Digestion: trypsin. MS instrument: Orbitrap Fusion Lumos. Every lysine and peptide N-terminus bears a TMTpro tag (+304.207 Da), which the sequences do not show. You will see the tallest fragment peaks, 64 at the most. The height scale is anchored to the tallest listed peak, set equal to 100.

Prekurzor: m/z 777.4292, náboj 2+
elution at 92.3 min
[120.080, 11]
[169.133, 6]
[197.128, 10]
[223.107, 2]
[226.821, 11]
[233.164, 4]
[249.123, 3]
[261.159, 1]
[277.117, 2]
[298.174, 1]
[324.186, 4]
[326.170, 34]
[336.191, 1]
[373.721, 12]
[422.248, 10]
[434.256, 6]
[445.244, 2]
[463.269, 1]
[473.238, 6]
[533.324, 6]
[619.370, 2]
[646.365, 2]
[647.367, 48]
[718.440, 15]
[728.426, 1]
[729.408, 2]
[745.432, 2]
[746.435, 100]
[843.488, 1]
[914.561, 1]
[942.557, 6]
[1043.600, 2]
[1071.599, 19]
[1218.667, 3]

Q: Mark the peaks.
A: 223.107 y2 +GF, 336.191 y3 +I, 434.256 b1 +E, 533.324 b2 +V, 647.367 b3 +N, 746.435 b4 +V, 843.488 b5 +P, 942.557 b6 +V, 1071.599 b7 +E, 1218.667 b8 +F, 728.426 b4-H2O, 729.408 b4-NH3, 619.370 a3, 718.440 a4, 914.561 a6, 1043.600 a7, 169.133 int VP-CO, 197.128 int VP, 233.164 int FI-CO, 249.123 int EF-CO, 261.159 int FI, 277.117 int EF, 326.170 int PVE, 473.238 int PVEF, 120.080 imm. F

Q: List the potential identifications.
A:
#1 EVNVPVEFIGF (99%)

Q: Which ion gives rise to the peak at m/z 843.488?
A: Ion b5 is the peak at m/z 843.488: the first 5 residues (EVNVP), charge 1+.

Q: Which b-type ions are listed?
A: b1, b2, b3, b4, b5, b6, b7 and b8.